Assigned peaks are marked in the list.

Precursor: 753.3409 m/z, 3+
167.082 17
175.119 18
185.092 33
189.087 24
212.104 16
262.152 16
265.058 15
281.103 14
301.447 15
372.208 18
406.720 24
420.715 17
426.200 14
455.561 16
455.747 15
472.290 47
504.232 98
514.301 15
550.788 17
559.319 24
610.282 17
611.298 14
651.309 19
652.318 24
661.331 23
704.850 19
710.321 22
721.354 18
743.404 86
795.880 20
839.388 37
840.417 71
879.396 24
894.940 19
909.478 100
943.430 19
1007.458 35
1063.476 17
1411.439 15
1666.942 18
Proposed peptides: none found
Neutral mass: 2257.001 Da

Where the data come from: Species listed for the study: Saccharomyces cerevisiae and Homo sapiens. The sample: extract: phosphopeptides (Fe(III)-IMAC enrichment). Mass spectrometer used: Orbitrap Fusion Lumos.